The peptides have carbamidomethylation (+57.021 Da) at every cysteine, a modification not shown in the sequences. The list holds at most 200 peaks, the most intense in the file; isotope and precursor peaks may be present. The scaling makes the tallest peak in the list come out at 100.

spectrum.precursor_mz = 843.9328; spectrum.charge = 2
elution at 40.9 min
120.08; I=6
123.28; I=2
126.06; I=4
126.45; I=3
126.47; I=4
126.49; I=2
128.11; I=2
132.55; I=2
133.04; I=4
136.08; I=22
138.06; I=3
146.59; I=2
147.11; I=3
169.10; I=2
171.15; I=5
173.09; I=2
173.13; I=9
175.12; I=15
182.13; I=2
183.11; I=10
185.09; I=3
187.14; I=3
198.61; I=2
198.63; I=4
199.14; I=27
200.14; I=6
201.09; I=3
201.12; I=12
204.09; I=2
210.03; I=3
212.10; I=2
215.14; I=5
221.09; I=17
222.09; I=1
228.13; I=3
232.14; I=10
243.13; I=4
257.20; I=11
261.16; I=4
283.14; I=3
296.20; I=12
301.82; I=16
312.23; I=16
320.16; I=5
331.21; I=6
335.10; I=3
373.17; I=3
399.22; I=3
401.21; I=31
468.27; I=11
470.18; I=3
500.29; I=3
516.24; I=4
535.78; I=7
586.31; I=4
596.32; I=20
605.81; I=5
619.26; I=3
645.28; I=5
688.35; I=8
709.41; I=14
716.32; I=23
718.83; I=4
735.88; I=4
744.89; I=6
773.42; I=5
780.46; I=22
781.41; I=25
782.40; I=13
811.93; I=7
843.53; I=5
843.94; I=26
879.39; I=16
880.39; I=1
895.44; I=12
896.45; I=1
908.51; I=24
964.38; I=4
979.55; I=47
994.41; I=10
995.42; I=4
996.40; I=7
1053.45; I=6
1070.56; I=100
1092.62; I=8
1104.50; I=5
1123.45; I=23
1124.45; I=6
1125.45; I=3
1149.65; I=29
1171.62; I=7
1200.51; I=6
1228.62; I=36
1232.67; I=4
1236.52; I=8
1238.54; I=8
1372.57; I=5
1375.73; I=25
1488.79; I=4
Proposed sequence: STTTM[Oxidation]GLAQALGAHVGR [99%]
Modifications: oxidation on M5
Formula: C69H119N23O24S
Explained intensity: 23%
Backbone bonds with an ion: 10 of 16
Organism: Sordaria macrospora
Ions assigned:
  175.12 y1+
  232.14 y2+
  331.21 y3+
  373.17 b4-H2O+
  468.27 y4+
  596.32 y6+
  709.41 y7+
  811.93 precursor-CH4SO++
  843.94 precursor++
  908.51 y9+
  979.55 y10+
  1092.62 y11+
  1149.65 y12+

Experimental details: Origin (species): Sordaria macrospora. Sample conditions: strain: R19027 (wild type); genotype: wild type; genome: PRJNA391581; material: mycelium; time: 7 days; medium: BMM liquid medium; method: trypsin digestion, pH 8. Digestion enzyme: trypsin.